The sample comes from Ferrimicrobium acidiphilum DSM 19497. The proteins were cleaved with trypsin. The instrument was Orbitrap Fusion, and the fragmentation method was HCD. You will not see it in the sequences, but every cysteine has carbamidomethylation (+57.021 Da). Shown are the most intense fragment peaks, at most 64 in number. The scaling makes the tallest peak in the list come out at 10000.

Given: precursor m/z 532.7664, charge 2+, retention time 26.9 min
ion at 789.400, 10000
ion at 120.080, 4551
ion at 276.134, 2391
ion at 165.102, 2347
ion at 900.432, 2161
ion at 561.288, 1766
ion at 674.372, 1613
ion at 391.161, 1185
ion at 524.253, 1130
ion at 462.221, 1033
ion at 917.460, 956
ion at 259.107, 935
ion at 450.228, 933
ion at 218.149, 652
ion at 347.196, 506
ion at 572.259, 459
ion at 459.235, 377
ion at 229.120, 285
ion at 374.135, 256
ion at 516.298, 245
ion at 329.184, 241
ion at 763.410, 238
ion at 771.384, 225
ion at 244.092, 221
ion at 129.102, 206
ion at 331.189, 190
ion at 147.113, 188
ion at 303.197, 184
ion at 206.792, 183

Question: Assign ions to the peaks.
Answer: 120.080: immonium F, 129.102: y1-H2O, 147.113: y1, 218.149: y2, 229.120: int DI, 244.092: int QD, 259.107: b2-NH3, 276.134: b2, 329.184: y3-H2O, 347.196: y3, 374.135: b3-NH3, 391.161: b3, 450.228: y8-H2O++, 459.235: y8++, 462.221: y4, 524.253: parent-NH3++, 561.288: y5, 674.372: y6, 771.384: y7-H2O, 789.400: y7, 900.432: y8-NH3, 917.460: y8

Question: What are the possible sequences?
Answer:
* FQDIVDEAK	0.99

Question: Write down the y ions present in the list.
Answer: y1, y2, y3, y4, y5, y6, y7 and y8.